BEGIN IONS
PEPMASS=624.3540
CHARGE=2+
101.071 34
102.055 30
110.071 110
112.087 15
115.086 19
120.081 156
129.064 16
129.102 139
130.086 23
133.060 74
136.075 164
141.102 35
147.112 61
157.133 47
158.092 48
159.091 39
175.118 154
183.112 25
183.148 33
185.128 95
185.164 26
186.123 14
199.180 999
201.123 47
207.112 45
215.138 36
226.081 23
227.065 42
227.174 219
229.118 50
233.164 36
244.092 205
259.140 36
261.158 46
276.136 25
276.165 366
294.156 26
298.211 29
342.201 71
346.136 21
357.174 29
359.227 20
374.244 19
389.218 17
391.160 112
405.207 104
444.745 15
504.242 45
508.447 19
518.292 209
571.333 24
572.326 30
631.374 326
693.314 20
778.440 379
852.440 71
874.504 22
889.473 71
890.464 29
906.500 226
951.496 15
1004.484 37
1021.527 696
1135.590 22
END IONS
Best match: LIDQFLIETR (almost certain)
PTMs: none; Theoretical neutral mass: 1246.6921 Da; Intensity explained: 76%; Bond coverage: 8 of 9; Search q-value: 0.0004; Order not fixed by the main ion series: none
Fragment matches: 199.180 is a2, 1021.527 is y8, 778.440 is y6, 276.165 is y2, 631.374 is y5, 906.500 is y7, 227.174 is b2, 518.292 is y4, 244.092 is int(DQ), 120.081 is imm. F, 175.118 is y1, 391.160 is int(DQF), 405.207 is y3, 889.473 is y7-NH3, 342.201 is b3, 229.118 is int(ID), 158.092 is y1-NH3, 201.123 is int(ID-CO), 261.158 is int(FL), 504.242 is int(IDQF), 233.164 is int(FL-CO), 259.140 is y2-NH3, 101.071 is imm. Q, 102.055 is imm. E, 357.174 is int(IDQ), 374.244 is int(FLI), 389.218 is int(QFL), 112.087 is imm. R-NH3, 444.745 is y7-H2O++

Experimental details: The digesting enzyme was trypsin. Recorded on Q Exactive. The software merged each recognised isotope cluster into one peak at charge 1.